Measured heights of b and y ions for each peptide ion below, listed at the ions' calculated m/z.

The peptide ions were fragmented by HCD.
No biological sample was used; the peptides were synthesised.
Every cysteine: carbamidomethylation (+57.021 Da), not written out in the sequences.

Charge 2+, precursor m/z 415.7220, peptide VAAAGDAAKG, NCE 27
(171.113; 689) [b2]
(204.134; 130) [y2]
(242.150; 220) [b3]
(275.171; 80) [y3]
(295.151; 20) [y7^2]
(313.187; 30) [b4]
(330.669; 50) [y8^2]
(346.208; 100) [y4]
(366.188; 30) [y9^2]
(461.235; 30) [y5]
(518.257; 330) [y6]
(589.294; 370) [y7]
(660.331; 999) [y8]
(731.368; 490) [y9]

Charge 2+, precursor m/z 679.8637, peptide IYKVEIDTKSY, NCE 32
(182.081; 230) [y1]
(269.113; 350) [y2]
(277.155; 350) [b2]
(397.208; 230) [y3]
(405.250; 220) [b3]
(498.256; 410) [y4]
(504.318; 559) [b4]
(541.790; 889) [y9^2]
(589.327; 140) [b10^2]
(613.283; 270) [y5]
(623.322; 270) [y10^2]
(633.361; 310) [b5]
(726.367; 190) [y6]
(746.445; 160) [b6]
(855.409; 549) [y7]
(861.472; 230) [b7]
(954.478; 999) [y8]
(1082.573; 729) [y9]
(1090.614; 120) [b9]
(1245.636; 180) [y10]

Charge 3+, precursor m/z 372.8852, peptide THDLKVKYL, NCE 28
(132.102; 280) [y1]
(239.114; 599) [b2]
(261.668; 20) [y4^2]
(295.165; 180) [y2]
(325.715; 110) [y5^2]
(347.698; 20) [b6^2]
(354.141; 999) [b3]
(382.257; 310) [y6^2]
(411.745; 100) [b7^2]
(423.260; 210) [y3]
(439.771; 40) [y7^2]
(467.225; 130) [b4]
(493.277; 80) [b8^2]
(508.300; 190) [y8^2]
(522.329; 270) [y4]
(595.320; 40) [b5]
(650.424; 220) [y5]
(694.388; 60) [b6]
(878.535; 20) [y7]

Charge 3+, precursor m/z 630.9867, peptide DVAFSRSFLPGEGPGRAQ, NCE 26
(147.076; 30) [y1]
(215.103; 160) [b2]
(218.114; 10) [y2]
(264.648; 70) [y5^2]
(286.140; 80) [b3]
(293.159; 60) [y6^2]
(431.236; 20) [y4]
(433.208; 10) [b4]
(434.717; 999) [y9^2]
(455.725; 20) [b8^2]
(491.259; 60) [y10^2]
(512.267; 20) [b9^2]
(528.289; 180) [y5]
(585.310; 260) [y6]
(676.341; 10) [b6]
(686.360; 10) [y13^2]
(714.353; 70) [y7]
(729.876; 80) [y14^2]
(763.373; 30) [b7]
(771.374; 150) [y8]
(803.410; 150) [y15^2]
(838.929; 340) [y16^2]
(868.427; 320) [y9]
(910.442; 150) [b8]
(1023.526; 420) [b9]

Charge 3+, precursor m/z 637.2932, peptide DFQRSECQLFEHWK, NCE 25
(147.113; 110) [y1]
(235.629; 10) [y3^2]
(263.103; 160) [b2]
(333.192; 280) [y2]
(373.685; 160) [y5^2]
(382.172; 90) [b6^2]
(391.161; 20) [b3]
(430.227; 100) [y6^2]
(462.187; 160) [b7^2]
(470.251; 190) [y3]
(494.256; 30) [y7^2]
(526.217; 300) [b8^2]
(547.262; 70) [b4]
(574.271; 130) [y8^2]
(582.759; 190) [b9^2]
(599.294; 480) [y4]
(634.294; 60) [b5]
(656.293; 40) [b10^2]
(682.309; 30) [y10^2]
(720.814; 30) [b11^2]
(746.362; 999) [y5]
(760.359; 150) [y11^2]
(763.337; 340) [b6]
(789.344; 230) [b12^2]
(824.388; 400) [y12^2]
(859.446; 460) [y6]
(882.383; 90) [b13^2]
(923.368; 180) [b7]
(987.505; 80) [y7]
(1051.426; 320) [b8]
(1147.535; 40) [y8]
(1164.510; 100) [b9]
(1440.621; 50) [b11]

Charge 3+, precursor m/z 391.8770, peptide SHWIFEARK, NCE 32
(147.113; 50) [y1]
(187.629; 80) [y3^2]
(225.098; 939) [b2]
(303.214; 40) [y2]
(325.685; 60) [y5^2]
(374.251; 549) [y3]
(411.178; 999) [b3]
(475.266; 10) [y7^2]
(503.294; 639) [y4]
(524.262; 230) [b4]
(650.362; 460) [y5]
(671.330; 20) [b5]
(763.446; 90) [y6]

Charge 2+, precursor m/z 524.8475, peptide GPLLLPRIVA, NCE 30
(155.081; 380) [b2]
(189.123; 20) [y2]
(268.166; 450) [b3]
(374.247; 20) [b7^2]
(381.250; 230) [b4]
(430.789; 20) [b8^2]
(458.309; 20) [y4]
(480.324; 20) [b9^2]
(494.334; 110) [b5]
(496.337; 40) [y9^2]
(555.361; 999) [y5]
(668.445; 699) [y6]
(747.488; 20) [b7]
(781.529; 579) [y7]
(860.572; 40) [b8]
(894.614; 220) [y8]

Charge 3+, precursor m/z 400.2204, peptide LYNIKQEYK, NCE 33
(147.113; 999) [y1]
(277.155; 60) [b2]
(310.176; 420) [y2]
(391.198; 60) [b3]
(404.732; 60) [y6^2]
(439.219; 140) [y3]
(461.753; 140) [y7^2]
(543.285; 220) [y8^2]
(567.277; 240) [y4]
(695.372; 629) [y5]
(808.456; 320) [y6]
(922.499; 100) [y7]

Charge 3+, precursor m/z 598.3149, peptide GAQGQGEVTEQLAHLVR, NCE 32
(129.066; 639) [b2]
(175.119; 310) [y1]
(257.124; 300) [b3]
(262.669; 90) [y4^2]
(274.187; 220) [y2]
(298.187; 60) [y5^2]
(314.146; 280) [b4]
(354.729; 50) [y6^2]
(387.271; 350) [y3]
(418.759; 90) [y7^2]
(442.204; 50) [b5]
(483.280; 140) [y8^2]
(499.226; 10) [b6]
(524.330; 699) [y4]
(533.804; 699) [y9^2]
(583.338; 629) [y10^2]
(595.367; 849) [y5]
(628.269; 10) [b7]
(647.859; 170) [y11^2]
(676.370; 999) [y12^2]
(708.452; 509) [y6]
(727.337; 10) [b8]
(740.399; 120) [y13^2]
(768.910; 799) [y14^2]
(832.939; 50) [y15^2]
(836.510; 470) [y7]
(965.553; 350) [y8]
(1066.600; 649) [y9]
(1165.669; 220) [y10]
(1294.711; 40) [y11]
(1351.733; 120) [y12]